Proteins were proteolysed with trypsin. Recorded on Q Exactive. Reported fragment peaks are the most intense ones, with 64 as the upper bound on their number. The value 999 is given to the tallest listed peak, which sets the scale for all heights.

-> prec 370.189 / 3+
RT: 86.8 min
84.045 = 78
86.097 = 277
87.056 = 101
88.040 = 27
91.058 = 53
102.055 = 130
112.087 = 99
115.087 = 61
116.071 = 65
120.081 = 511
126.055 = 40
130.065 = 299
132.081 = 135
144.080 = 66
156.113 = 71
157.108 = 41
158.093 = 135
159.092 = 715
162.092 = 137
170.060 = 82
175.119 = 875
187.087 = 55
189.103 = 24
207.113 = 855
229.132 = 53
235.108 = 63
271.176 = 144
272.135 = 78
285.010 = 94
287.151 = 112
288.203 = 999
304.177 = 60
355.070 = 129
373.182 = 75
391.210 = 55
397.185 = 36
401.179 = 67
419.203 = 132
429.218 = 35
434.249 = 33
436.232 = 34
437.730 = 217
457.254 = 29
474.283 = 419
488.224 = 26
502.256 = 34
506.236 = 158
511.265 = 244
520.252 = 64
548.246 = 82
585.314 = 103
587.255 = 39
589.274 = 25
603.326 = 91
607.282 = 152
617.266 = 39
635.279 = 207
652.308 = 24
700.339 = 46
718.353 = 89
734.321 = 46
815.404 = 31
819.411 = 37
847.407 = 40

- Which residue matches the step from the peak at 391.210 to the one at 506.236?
  It works out to 115.026, which fits aspartate (D) (residue mass 115.027).

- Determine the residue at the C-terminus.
  Arginine [R].

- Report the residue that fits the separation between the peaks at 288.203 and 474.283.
  Measured gap 186.080 versus residue mass 186.079: a match to tryptophan (W).

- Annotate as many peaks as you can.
  175.119 -> y1, 288.203 -> y2, 474.283 -> y3, 603.326 -> y4, 718.353 -> y5, 437.730 -> y6(2+), 511.265 -> y7(2+), 235.108 -> b2, 391.210 -> b3, 506.236 -> b4, 635.279 -> b5, 157.108 -> y1-18, 158.093 -> y1-17, 271.176 -> y2-17, 457.254 -> y3-17, 229.132 -> y3-17(2+), 585.314 -> y4-18, 700.339 -> y5-18, 429.218 -> y6-17(2+), 502.256 -> y7-18(2+), 488.224 -> b4-18, 617.266 -> b5-18, 207.113 -> a2, 607.282 -> a5, 272.135 -> RD internal, 304.177 -> FR internal, 401.179 -> RDE internal, 419.203 -> FRD internal, 548.246 -> FRDE internal, 587.255 -> RDEW internal, 84.045 -> imm(E-18), 86.097 -> imm(L/I), 88.040 -> imm(D), 102.055 -> imm(E), 112.087 -> imm(R-17), 120.081 -> imm(F), 159.092 -> imm(W)

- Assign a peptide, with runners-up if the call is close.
    SFRDEWLR, probability 0.99

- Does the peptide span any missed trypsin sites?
  The chain stayed uncut after R3, which makes 1.